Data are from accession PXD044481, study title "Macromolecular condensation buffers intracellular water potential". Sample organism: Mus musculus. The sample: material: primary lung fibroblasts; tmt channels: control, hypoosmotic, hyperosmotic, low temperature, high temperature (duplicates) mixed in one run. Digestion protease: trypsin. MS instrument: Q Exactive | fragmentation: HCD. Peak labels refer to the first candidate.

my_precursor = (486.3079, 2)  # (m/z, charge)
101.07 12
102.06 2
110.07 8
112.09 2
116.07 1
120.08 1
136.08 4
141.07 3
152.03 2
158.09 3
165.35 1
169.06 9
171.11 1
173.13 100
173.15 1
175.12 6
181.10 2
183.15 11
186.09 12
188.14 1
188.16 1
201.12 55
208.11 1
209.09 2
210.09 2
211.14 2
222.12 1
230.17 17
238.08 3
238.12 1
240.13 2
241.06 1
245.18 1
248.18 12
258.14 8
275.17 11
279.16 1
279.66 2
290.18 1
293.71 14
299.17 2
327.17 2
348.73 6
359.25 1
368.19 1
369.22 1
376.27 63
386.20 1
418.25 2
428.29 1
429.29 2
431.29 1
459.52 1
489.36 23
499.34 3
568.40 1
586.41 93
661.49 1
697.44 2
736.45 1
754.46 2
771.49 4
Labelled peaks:
  101.07 Imm-Q
  158.09 internal-GQ-CO
  171.11 internal-LG
  173.13 a2
  183.15 internal-PI-CO
  186.09 internal-GQ
  201.12 b2
  211.14 internal-PI
  230.17 whole tag
  240.13 b3-H2O
  258.14 b3
  299.17 internal-LGQ
  359.25 y1-NH3
  368.19 b4-H2O
  376.27 y1
  386.20 b4
  489.36 y2
  568.40 y3-H2O
  586.41 y3
  697.44 y4-NH3
  754.46 y5-NH3
  771.49 y5
Top hit: SLGQPIK[TMT6plex]
Chance of being right: 95%
Cleavages seen: 5 of 6
From protein: Heat shock 70 kDa protein 4 (Hspa4, Q61316)
Location: 681-687
Species: Mus musculus
Observed mass: 970.601 Da